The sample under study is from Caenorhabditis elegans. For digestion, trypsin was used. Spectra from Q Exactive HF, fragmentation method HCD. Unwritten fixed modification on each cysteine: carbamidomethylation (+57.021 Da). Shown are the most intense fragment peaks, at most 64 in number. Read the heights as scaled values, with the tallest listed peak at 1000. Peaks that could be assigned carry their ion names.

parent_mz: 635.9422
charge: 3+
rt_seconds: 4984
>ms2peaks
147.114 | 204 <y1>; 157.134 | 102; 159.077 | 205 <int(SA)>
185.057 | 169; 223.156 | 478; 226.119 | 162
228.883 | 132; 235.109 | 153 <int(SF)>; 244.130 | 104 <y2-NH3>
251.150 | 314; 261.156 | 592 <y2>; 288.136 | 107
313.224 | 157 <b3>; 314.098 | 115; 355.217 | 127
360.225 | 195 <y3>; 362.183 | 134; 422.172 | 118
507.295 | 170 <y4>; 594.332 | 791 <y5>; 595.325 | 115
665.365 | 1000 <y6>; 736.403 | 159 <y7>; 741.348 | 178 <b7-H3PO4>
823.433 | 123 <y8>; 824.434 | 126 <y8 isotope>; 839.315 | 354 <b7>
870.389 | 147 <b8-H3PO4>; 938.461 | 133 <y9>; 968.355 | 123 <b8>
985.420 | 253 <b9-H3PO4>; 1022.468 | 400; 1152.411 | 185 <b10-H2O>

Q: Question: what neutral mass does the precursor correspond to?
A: By the relation M = (m/z − 1.00728) × 3, M is 1904.805 Da.

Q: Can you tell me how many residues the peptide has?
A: It contains 17 residues.

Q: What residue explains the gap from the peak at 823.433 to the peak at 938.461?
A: The difference is 115.028, which corresponds to aspartate (D), residue mass 115.027.

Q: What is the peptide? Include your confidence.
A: KLADS[Phospho]DEEDSAASFVNK
Estimated confidence: 99%